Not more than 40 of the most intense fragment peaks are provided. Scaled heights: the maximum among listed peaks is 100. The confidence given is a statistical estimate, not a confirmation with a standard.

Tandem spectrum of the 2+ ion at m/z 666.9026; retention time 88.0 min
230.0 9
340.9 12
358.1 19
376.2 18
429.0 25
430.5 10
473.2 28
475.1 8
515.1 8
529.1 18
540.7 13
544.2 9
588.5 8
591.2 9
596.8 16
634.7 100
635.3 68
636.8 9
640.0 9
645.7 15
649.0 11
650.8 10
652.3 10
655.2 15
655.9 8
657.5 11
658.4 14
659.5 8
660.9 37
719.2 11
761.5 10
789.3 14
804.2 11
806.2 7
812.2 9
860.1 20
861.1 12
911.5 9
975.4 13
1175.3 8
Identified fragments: 376.2 y1 +K(+229.16), 473.2 y2 +P, 544.2 y3 +A, 804.2 y5 +ME, 529.1 b3 +(+229.16)-SLV, 789.3 b5 +ME, 860.1 b6 +A, 358.1 y1-H2O, 655.2 y4-H2O, 861.1 b6 13C
Possible identities:
- (+229.16)-SLVMEAPK(+229.16) 99%
Elemental formula: C54[13C]8H107N11[15N]2O16S | Matched intensity: 25% | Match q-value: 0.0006 | Order not shown by the fragments: S1-V3, M4-E5

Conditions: The study's record names Homo sapiens and Mus musculus. Sample conditions: material: hippocampus; tmt channels: Ubqln2 knockout and wild type littermates mixed; method: TMT10-plex SPS-MS3, Orbitrap Fusion; fraction: 11. Proteins were proteolysed with trypsin. Acquired with CID fragmentation. MS2 resolution: low (0.5 m/z tolerance).